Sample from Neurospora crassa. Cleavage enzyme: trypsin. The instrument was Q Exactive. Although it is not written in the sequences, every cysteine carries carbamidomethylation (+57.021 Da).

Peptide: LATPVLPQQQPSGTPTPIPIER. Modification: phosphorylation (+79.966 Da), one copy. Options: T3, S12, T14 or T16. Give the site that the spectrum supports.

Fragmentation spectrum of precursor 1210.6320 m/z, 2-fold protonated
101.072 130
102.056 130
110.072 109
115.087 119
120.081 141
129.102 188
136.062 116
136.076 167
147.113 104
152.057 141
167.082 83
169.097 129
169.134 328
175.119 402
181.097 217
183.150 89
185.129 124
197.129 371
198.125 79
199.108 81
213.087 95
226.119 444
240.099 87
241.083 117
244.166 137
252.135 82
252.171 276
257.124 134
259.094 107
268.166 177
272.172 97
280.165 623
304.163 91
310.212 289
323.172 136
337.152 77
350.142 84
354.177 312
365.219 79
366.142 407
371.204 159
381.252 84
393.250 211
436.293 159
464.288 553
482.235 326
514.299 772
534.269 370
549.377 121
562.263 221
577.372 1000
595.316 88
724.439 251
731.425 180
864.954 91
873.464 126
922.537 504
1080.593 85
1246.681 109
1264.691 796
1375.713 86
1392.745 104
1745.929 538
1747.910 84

When tested against b3 at 366.142, y12 at 1264.691 and y16 at 1745.929, the placement at T3 holds and the placement at S12 does not. A fit to b3 at 366.142, y12 at 1264.691 and y16 at 1745.929 is obtained with T3 and not with T14. A modification at T3 accounts for y8 at 922.537, y12 at 1264.691 and y16 at 1745.929, whereas one at T16 does not. LAT[Phospho]PVLPQQQPSGTPTPIPIER, with T3 as the site.

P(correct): 0.99
Fragment annotation: 175.12 y1 | 304.16 y2 | 514.30 y4 | 724.44 y6 | 922.54 y8 | 1080.59 y10 | 1264.69 y12 | 1392.75 y13 | 1745.93 y16 | 873.46 y16++ | 185.13 b2 | 366.14 b3 | 562.26 b5 | 1246.68 y12-H2O | 1375.71 y13-NH3 | 864.95 y16-NH3++ | 268.17 b3-H3PO4 | 365.22 b4-H3PO4 | 464.29 b5-H3PO4 | 577.37 b6-H3PO4 | 534.27 a5 | 169.13 internal PV-CO | 181.10 internal TP-H2O | 197.13 internal PV | 198.13 internal PQ-CO | 199.11 internal TP | 226.12 internal PQ | 257.12 internal QQ | 310.21 internal PVL | 354.18 internal PQQ | 482.24 internal PQQQ | 101.07 immonium Q | 102.06 immonium E